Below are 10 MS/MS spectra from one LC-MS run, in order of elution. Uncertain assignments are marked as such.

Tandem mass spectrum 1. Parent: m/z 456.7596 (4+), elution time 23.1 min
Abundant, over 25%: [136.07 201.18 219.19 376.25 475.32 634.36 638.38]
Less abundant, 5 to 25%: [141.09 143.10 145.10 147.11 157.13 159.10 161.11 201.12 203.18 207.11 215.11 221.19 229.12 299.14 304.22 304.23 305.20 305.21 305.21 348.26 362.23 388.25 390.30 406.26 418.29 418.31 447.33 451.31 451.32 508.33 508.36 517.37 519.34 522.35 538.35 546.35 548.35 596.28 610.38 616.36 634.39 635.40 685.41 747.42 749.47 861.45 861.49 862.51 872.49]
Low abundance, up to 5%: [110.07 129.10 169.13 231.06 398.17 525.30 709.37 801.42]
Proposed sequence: [+304.2054]-AVYYALDDTGK[+304.2054]
Confidence: 0.99
Other possibilities: none
Chemical formula: C69[13C]14H130N18[15N]2O25; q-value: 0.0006
Peak labels: 136.07: immonium Y | 305.20: y3++ | 305.21: cleaved tag | 348.26: a1 | 376.25: b1 | 398.17: YYA internal | 447.33: a2 | 451.32: y1 | 475.32: b2 | 508.33: y2 | 610.38: a3 | 638.38: b3 | 872.49: b5

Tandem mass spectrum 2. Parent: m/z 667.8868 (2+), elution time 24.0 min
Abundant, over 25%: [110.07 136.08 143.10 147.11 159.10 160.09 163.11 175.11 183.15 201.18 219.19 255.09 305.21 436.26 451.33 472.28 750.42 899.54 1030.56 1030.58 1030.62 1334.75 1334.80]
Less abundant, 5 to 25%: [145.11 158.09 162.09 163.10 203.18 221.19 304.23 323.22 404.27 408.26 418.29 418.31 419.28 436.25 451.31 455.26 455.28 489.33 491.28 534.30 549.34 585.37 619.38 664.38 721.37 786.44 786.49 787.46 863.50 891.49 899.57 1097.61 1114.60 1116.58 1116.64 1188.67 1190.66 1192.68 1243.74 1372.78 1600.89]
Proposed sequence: [+304.2054]-MLSNIPISR
Confidence: 0.90
Other possibilities: none
Chemical formula: C51[13C]7H103N16[15N]O16S; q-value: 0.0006
Peak labels: 305.21: cleaved tag | 408.26: a1 | 436.25: b1 | 455.26: y4-NH3 | 472.28: y4 | 549.34: b2 | 585.37: y5 | 750.42: b4 | 786.44: y7 | 863.50: b5 | 899.54: y8

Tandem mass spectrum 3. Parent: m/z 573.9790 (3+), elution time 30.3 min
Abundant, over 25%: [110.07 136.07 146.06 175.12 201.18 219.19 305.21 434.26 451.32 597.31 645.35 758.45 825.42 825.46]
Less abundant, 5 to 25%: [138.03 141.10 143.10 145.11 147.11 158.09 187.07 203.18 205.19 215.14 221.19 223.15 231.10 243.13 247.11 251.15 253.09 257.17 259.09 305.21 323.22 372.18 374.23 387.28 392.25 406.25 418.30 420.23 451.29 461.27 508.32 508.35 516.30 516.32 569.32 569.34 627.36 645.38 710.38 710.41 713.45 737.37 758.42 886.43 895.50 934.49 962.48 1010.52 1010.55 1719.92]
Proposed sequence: [+304.2054]-EYIDHIEEIVR
Confidence: 0.99
Other possibilities: none
Chemical formula: C70[13C]7H122N19[15N]O24; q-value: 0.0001
Peak labels: 110.07: immonium H | 136.07: immonium Y | 158.09: y1-NH3 | 175.12: y1 | 215.14: IE-CO internal | 231.10: EE-CO internal | 243.13: IE internal | 251.15: HI internal | 253.09: DH internal | 259.09: EE internal | 372.18: IEE internal | 387.28: y3 | 406.25: a1 | 434.26: b1 | 516.32: y4 | 569.32: a2 | 597.31: b2 | 645.35: y5 | 710.41: b3 | 758.45: y6 | 825.42: b4 | 895.50: y7 | 934.49: a5 | 962.48: b5 | 1010.52: y8 | 1719.92: precursor

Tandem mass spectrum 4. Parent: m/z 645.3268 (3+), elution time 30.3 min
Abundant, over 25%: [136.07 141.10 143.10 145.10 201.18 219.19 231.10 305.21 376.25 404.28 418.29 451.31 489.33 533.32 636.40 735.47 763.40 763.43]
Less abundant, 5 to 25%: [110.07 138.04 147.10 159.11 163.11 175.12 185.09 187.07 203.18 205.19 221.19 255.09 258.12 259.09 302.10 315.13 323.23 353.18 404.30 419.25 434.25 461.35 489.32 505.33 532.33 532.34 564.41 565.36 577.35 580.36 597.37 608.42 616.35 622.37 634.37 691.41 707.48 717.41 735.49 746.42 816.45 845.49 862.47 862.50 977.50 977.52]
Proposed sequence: [+304.2054]-VETEVDADGEQILPD
Confidence: 0.99
Other possibilities: none
Chemical formula: C75[13C]7H132N19[15N]O33; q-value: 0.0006
Peak labels: 231.10: y2 | 305.21: cleaved tag | 404.28: b1 | 505.33: a2 | 533.32: b2 | 616.35: b3-H2O | 634.37: b3 | 763.40: b4 | 862.47: b5 | 977.50: b6

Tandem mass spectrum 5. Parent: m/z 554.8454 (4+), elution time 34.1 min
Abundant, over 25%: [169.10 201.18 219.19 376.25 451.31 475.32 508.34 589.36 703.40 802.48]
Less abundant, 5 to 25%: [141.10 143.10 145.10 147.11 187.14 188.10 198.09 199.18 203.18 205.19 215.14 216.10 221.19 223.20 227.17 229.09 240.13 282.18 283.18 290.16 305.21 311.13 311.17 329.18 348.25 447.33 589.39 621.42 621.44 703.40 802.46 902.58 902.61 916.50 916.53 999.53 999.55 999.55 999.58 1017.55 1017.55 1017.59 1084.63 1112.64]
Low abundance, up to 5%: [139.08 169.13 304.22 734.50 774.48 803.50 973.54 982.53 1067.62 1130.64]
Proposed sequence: [+304.2054]-AVNNVNTIIAPALIGK[+304.2054]
Confidence: 0.99
Other possibilities: none
Chemical formula: C86[13C]14H174N26[15N]2O27; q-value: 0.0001
Peak labels: 141.10: AP-CO internal | 169.10: AP internal | 187.14: TI-CO internal | 188.10: NT-CO internal | 198.09: NT-H2O internal | 199.18: II-CO internal | 215.14: TI internal | 216.10: NT internal | 227.17: II internal | 229.09: NN internal | 240.13: APA internal | 282.18: IAP internal | 305.21: cleaved tag | 311.17: NTI-H2O internal | 329.18: NTI internal | 348.25: a1 | 376.25: b1 | 447.33: a2 | 451.31: y1 | 475.32: b2 | 508.34: y2 | 589.36: b3 | 621.42: y3 | 703.40: b4 | 734.50: y4 | 774.48: a5 | 802.48: b5 | 902.61: y6 | 916.53: b6 | 999.55: b7-H2O | 1017.55: b7 | 1112.64: b8-H2O | 1130.64: b8

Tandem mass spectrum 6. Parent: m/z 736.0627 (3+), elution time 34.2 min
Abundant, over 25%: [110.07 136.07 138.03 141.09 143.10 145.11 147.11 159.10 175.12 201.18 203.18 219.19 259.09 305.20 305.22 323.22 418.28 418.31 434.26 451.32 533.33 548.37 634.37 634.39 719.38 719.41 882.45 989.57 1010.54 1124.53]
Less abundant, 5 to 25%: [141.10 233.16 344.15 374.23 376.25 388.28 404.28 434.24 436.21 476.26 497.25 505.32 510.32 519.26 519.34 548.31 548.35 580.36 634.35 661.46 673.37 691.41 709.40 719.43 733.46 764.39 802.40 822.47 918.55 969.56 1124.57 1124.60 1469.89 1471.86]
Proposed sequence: [+304.2054]-EVADYQNLFLEEK[+304.2054]
Confidence: 0.99
Other possibilities: none
Chemical formula: C86[13C]14H156N22[15N]2O31; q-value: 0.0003
Peak labels: 136.07: immonium Y | 305.22: cleaved tag | 434.26: b1 | 451.32: y1 | 533.33: b2 | 580.36: y2 | 709.40: y3 | 719.38: b4 | 822.47: y4 | 882.45: b5 | 969.56: y5 | 1124.57: b7

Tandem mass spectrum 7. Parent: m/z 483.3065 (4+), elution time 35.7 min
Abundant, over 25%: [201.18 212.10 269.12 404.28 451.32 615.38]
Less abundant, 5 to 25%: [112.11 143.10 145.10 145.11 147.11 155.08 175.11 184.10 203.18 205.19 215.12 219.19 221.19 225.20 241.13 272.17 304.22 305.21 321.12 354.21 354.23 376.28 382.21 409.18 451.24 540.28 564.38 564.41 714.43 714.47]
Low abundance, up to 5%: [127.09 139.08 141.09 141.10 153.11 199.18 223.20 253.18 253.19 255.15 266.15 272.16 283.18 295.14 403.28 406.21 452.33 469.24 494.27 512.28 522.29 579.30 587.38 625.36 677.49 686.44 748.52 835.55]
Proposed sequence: [+304.2054]-VPNVPGGGLSALLK[+304.2054]
Confidence: 0.99
Other possibilities: none
Chemical formula: C74[13C]14H152N22[15N]2O23; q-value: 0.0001
Peak labels: 212.10: PGG internal | 269.12: PGGG internal | 376.28: a1 | 404.28: b1 | 451.32: y1 | 469.24: PGGGLS internal | 564.41: y2 | 587.38: a3 | 615.38: b3 | 677.49: y3 | 714.43: b4 | 748.52: y4 | 835.55: y5

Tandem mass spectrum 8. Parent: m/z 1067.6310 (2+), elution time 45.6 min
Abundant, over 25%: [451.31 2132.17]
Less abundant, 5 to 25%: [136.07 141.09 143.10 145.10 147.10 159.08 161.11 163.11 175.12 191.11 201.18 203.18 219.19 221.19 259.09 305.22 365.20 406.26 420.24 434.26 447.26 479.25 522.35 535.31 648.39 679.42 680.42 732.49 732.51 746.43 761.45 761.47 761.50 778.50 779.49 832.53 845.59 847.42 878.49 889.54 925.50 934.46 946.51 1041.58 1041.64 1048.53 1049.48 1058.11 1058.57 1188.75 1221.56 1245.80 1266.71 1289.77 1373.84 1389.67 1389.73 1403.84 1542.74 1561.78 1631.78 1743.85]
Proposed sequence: [+304.2054]-ETLIAGGPFVLPLAK[+304.2054]
Confidence: 0.99
Other possibilities: none
Chemical formula: C87[13C]14H168N22[15N]2O25; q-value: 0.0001
Peak labels: 305.22: cleaved tag | 406.26: a1 | 434.26: b1 | 451.31: y1 | 522.35: y2 | 535.31: b2 | 648.39: b3 | 732.49: y4 | 761.47: b4 | 845.59: y5 | 889.54: b6 | 1188.75: y8 | 1245.80: y9 | 1373.84: y11

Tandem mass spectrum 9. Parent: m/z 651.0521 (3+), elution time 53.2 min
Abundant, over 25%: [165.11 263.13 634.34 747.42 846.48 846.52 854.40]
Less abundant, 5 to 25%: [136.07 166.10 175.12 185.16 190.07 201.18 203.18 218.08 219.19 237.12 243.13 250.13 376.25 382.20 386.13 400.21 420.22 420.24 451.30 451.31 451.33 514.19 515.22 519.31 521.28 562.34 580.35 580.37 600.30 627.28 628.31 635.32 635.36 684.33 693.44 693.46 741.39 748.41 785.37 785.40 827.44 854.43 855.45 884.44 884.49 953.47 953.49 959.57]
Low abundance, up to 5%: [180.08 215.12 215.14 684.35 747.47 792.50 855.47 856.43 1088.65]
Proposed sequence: [+304.2054]-DVDLVIEAVIEK[+304.2054]
Confidence: 0.99
Other possibilities: none
Chemical formula: C74[13C]14H151N19[15N]2O27; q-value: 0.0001
Peak labels: 420.24: b1 | 451.31: y1 | 519.31: b2 | 562.34: y2-H2O | 580.37: y2 | 634.34: b3 | 693.44: y3 | 747.42: b4 | 792.50: y4 | 846.48: b5 | 846.52: y5-NH3 | 959.57: b6 | 1088.65: y7-NH3

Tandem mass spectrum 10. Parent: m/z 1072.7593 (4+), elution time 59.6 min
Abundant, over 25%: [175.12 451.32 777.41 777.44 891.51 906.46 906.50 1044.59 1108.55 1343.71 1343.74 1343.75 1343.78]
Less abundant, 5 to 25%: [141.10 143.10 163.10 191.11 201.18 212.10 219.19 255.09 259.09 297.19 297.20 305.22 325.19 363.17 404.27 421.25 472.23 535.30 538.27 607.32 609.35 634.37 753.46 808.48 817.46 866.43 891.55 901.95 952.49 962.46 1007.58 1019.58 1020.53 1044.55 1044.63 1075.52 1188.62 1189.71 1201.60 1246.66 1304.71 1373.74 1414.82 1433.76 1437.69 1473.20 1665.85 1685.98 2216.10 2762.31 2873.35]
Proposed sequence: [+304.2054]-TEVSGVLYHEM[+15.9949]THVWQWNGNGQAPGGLIEGIADFVR
Confidence: 0.80
Other possibilities: [+304.2054]-TEVSGLVYHEM[+15.9949]THVWQWNGNGQAPGGLIEGIADFVR (0.05)
The order of two neighbouring residues is in doubt.
Peak labels (best match): 175.12: y1 | 212.10: PGG internal | 305.22: cleaved tag | 325.19: PGGL internal | 421.25: y3 | 535.30: b2 | 607.32: y5 | 634.37: b3 | 777.44: y7 | 906.46: y8 | 952.49: b14++ | 1246.66: y12 | 1343.74: y13 | 1437.69: b22++ | 1473.20: b23++

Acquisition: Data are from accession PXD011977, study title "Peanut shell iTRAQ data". The biological material was derived from Arachis hypogaea. Conditions of this sample: run type: fraction series; material: shell; extract: high-pH reversed-phase peptide fraction; itraq channels: mixed treatment conditions. Proteins were cut into peptides with trypsin. Data acquired on TripleTOF 5600.